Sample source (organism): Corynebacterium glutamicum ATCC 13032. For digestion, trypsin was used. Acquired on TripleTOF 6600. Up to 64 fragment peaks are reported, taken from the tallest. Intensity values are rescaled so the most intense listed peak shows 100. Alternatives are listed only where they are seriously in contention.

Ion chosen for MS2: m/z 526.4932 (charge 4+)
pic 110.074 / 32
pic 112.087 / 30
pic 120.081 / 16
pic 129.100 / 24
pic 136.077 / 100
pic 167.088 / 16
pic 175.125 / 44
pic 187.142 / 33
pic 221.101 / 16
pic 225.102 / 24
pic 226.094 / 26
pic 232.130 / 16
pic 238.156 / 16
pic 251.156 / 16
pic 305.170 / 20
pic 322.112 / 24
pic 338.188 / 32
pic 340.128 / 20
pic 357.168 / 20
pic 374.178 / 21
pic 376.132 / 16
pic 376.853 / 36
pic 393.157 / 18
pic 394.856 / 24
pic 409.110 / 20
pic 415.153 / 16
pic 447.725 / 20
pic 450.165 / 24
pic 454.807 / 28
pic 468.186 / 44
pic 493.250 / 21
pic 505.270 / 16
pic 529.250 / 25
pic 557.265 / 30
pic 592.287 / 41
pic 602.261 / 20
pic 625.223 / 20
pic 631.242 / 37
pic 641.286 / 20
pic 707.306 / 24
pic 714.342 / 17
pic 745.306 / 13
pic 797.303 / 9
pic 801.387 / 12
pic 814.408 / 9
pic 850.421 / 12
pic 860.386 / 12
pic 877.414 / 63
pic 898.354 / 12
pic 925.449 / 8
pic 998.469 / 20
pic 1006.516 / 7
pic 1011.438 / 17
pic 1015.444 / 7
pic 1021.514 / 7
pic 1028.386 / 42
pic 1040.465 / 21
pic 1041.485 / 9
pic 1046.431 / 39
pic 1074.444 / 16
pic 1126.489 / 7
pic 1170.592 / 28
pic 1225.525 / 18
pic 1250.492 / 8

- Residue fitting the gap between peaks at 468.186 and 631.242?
  Between the peaks lies a gap of 163.056, matching tyrosine (Y), for which the residue mass is 163.063.

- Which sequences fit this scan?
  SHDQYNSTIYGLDDRYR
Reliability: confident

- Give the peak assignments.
  338.188 [y2], 447.725 [y7(2+)], 529.250 [y8(2+)], 1170.592 [y9], 225.102 [b2], 340.128 [b3], 468.186 [b4], 631.242 [b5], 592.287 [y4-NH3], 707.306 [y5-NH3], 877.414 [y7-NH3], 1040.465 [y8-NH3], 322.112 [b3-H2O], 450.165 [b4-H2O], 112.087 [imm. R-NH3], 136.077 [imm. Y]

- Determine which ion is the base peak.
  Peak m/z 136.077 -> imm. Y: the immonium ion of tyrosine.